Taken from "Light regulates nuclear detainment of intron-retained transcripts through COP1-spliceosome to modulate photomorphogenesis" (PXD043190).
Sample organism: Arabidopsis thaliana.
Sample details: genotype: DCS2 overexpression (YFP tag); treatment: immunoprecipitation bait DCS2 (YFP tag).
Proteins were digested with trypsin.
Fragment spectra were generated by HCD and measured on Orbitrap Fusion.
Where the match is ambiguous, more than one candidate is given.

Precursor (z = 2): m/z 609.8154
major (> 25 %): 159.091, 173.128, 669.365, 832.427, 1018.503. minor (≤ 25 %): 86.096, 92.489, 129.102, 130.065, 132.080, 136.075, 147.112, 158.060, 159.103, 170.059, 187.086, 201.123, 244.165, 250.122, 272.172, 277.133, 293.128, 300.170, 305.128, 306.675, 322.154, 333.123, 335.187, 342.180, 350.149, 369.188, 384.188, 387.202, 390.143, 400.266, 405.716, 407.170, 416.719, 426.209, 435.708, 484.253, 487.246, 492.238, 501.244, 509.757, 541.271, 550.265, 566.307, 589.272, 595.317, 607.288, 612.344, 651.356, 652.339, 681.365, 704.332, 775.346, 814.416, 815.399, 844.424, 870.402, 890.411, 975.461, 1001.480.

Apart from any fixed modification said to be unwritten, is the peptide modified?
No modification to report.

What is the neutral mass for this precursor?
1217.616 Da, where the mass equals 2 times (m/z − 1.00728).

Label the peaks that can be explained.
147.112 is y1; 244.165 is y2; 400.266 is y3; 612.344 is y5; 306.675 is y5^2; 669.365 is y6; 335.187 is y6^2; 832.427 is y7; 416.719 is y7^2; 1018.503 is y8; 509.757 is y8^2; 201.123 is b2; 387.202 is b3; 550.265 is b4; 607.288 is b5; 704.332 is b6; 975.461 is b8; 129.102 is y1-H2O; 595.317 is y5-NH3; 651.356 is y6-H2O; 652.339 is y6-NH3; 814.416 is y7-H2O; 815.399 is y7-NH3; 1001.480 is y8-NH3; 501.244 is y8-NH3^2; 369.188 is b3-H2O; 589.272 is b5-H2O; 173.128 is a2; 272.172 is internal IW-CO; 300.170 is internal IW; 322.154 is internal WY-CO; 350.149 is internal WY; 407.170 is internal WYG; 426.209 is internal GPDR; 86.096 is imm. L/I; 136.075 is imm. Y; 159.091 is imm. W

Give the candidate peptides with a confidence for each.
SIWYGPDRPK (prob. 99%)